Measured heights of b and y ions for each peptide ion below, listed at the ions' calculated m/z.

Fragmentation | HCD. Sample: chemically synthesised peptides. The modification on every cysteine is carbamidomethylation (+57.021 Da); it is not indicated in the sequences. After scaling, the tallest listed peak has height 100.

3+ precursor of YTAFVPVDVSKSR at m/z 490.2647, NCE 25
mz[175.119]=1 y1
mz[239.143]=1 y4^2
mz[262.151]=1 y2
mz[265.118]=23 b2
mz[288.677]=2 y5^2
mz[336.155]=2 b3
mz[346.190]=1 y6^2
mz[390.246]=1 y3
mz[395.725]=1 y7^2
mz[444.251]=100 y8^2
mz[477.278]=5 y4
mz[483.224]=2 b4
mz[493.785]=31 y9^2
mz[567.319]=17 y10^2
mz[576.346]=3 y5
mz[582.292]=2 b5
mz[602.838]=53 y11^2
mz[604.322]=1 b11^2
mz[653.362]=16 y12^2
mz[679.345]=1 b6
mz[691.373]=8 y6
mz[790.442]=3 y7
mz[887.495]=44 y8
mz[986.563]=2 y9
mz[1133.631]=1 y10

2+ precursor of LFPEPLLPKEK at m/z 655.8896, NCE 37
mz[147.113]=26 y1
mz[261.160]=12 b2
mz[276.155]=4 y2
mz[404.250]=4 y3
mz[412.766]=27 y7^2
mz[501.303]=100 y4
mz[525.813]=4 y9^2
mz[599.348]=3 y10^2
mz[614.387]=27 y5
mz[727.471]=10 y6
mz[824.524]=90 y7
mz[953.567]=4 y8
mz[1050.619]=18 y9

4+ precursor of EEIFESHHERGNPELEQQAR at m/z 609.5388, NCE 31
mz[175.119]=22 y1
mz[246.156]=22 y2
mz[251.640]=5 y4^2
mz[259.092]=24 b2
mz[372.704]=6 y6^2
mz[374.215]=45 y3
mz[485.751]=15 y8^2
mz[502.273]=88 y4
mz[519.245]=4 b4
mz[521.926]=3 y13^3
mz[564.585]=10 b14^3
mz[567.612]=22 y14^3
mz[596.623]=22 y15^3
mz[631.316]=92 y5
mz[639.637]=26 y16^3
mz[645.294]=5 b16^3
mz[647.794]=5 b10^2
mz[648.288]=4 b5
mz[649.334]=6 y11^2
mz[687.980]=5 b17^3
mz[688.660]=100 y17^3
mz[713.855]=13 y12^2
mz[726.354]=54 y18^3
mz[733.326]=16 b12^2
mz[744.400]=72 y6
mz[769.368]=8 y19^3
mz[781.853]=7 b13^2
mz[782.385]=40 y13^2
mz[846.374]=39 b14^2
mz[850.914]=17 y14^2
mz[873.442]=7 y7
mz[894.430]=25 y15^2
mz[902.916]=6 b15^2
mz[967.437]=7 b16^2
mz[970.495]=8 y8

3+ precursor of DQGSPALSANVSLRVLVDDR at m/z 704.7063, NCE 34
mz[175.119]=25 y1
mz[244.093]=29 b2
mz[290.146]=46 y2
mz[301.114]=18 b3
mz[388.146]=5 b4
mz[617.325]=2 y5
mz[643.365]=3 y11^2
mz[678.883]=6 y12^2
mz[716.394]=3 y6
mz[722.399]=25 y13^2
mz[778.941]=23 y14^2
mz[814.460]=16 y15^2
mz[854.473]=8 b17^2
mz[862.986]=100 y16^2
mz[906.502]=8 y17^2
mz[935.013]=38 y18^2

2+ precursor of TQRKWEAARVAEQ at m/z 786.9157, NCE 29
mz[147.076]=10 y1
mz[230.114]=9 b2
mz[347.156]=4 y3
mz[386.215]=25 b3
mz[514.310]=7 b4
mz[564.307]=22 b9^2
mz[613.841]=6 b10^2
mz[649.360]=8 b11^2
mz[672.363]=9 y11^2
mz[673.363]=5 y6
mz[700.389]=9 b5
mz[713.881]=100 b12^2
mz[736.392]=10 y12^2
mz[744.400]=32 y7
mz[829.432]=26 b6
mz[873.442]=9 y8
mz[900.469]=4 b7
mz[1059.522]=25 y9
mz[1187.617]=38 y10

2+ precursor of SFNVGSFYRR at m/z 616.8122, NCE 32
mz[175.119]=100 y1
mz[235.108]=80 b2
mz[331.220]=5 y2
mz[349.151]=92 b3
mz[364.696]=5 y5^2
mz[393.206]=16 y6^2
mz[442.741]=26 y7^2
mz[448.219]=14 b4
mz[494.283]=7 y3
mz[499.762]=70 y8^2
mz[505.241]=5 b5
mz[573.296]=29 y9^2
mz[592.273]=1 b6
mz[641.352]=9 y4
mz[728.384]=16 y5
mz[739.341]=1 b7
mz[785.405]=59 y6
mz[884.474]=15 y7
mz[998.517]=17 y8
mz[1058.505]=32 b9

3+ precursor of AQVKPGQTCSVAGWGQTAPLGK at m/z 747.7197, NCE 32
mz[147.113]=5 y1
mz[159.113]=2 y3^2
mz[200.103]=53 b2
mz[204.134]=25 y2
mz[299.171]=18 b3
mz[317.218]=6 y3
mz[355.203]=1 b7^2
mz[405.727]=5 b8^2
mz[414.271]=100 y4
mz[427.266]=2 b4
mz[479.261]=3 y9^2
mz[485.308]=19 y5
mz[485.742]=2 b9^2
mz[529.258]=4 b10^2
mz[578.793]=1 b11^2
mz[581.341]=1 b6
mz[586.356]=18 y6
mz[642.822]=1 b13^2
mz[709.399]=8 b7
mz[714.414]=7 y7
mz[716.356]=1 y14^2
mz[764.372]=2 b15^2
mz[771.436]=49 y8
mz[810.447]=6 b8
mz[859.420]=4 y17^2
mz[907.946]=3 y18^2
mz[957.515]=15 y9
mz[970.477]=3 b9
mz[971.994]=2 y19^2
mz[1014.537]=38 y10
mz[1021.528]=1 y20^2
mz[1057.510]=6 b10
mz[1085.557]=29 y21^2
mz[1085.574]=29 y11
mz[1156.578]=5 b11
mz[1184.642]=4 y12
mz[1227.615]=4 b12
mz[1271.674]=3 y13
mz[1284.636]=6 b13
mz[1532.753]=1 y15

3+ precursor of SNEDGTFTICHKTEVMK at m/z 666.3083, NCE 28
mz[147.113]=29 y1
mz[202.082]=69 b2
mz[278.153]=7 y2
mz[331.125]=7 b3
mz[446.152]=4 b4
mz[506.264]=5 y4
mz[516.752]=6 y8^2
mz[607.312]=5 y5
mz[623.818]=29 y10^2
mz[697.352]=47 y11^2
mz[747.876]=23 y12^2
mz[776.387]=100 y13^2
mz[833.900]=81 y14^2
mz[898.421]=92 y15^2
mz[1032.496]=19 y8

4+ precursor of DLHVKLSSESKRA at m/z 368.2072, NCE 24
mz[187.629]=1 y3^2
mz[229.118]=3 b2
mz[231.145]=46 y4^2
mz[246.156]=3 y2
mz[293.163]=6 y8^3
mz[297.174]=3 b5^2
mz[335.861]=4 y9^3
mz[339.182]=6 y6^2
mz[353.716]=3 b6^2
mz[366.177]=12 b3
mz[368.884]=16 y10^3
mz[374.251]=4 y3
mz[382.698]=32 y7^2
mz[408.891]=5 b11^3
mz[414.570]=100 y11^3
mz[439.241]=24 y8^2
mz[440.748]=1 b8^2
mz[452.265]=18 y12^3
mz[461.283]=6 y4
mz[465.246]=5 b4
mz[503.288]=7 y9^2
mz[505.269]=7 b9^2
mz[552.822]=5 y10^2
mz[590.326]=2 y5
mz[593.341]=3 b5
mz[621.352]=1 y11^2
mz[677.358]=2 y6
mz[764.390]=3 y7
mz[877.474]=1 y8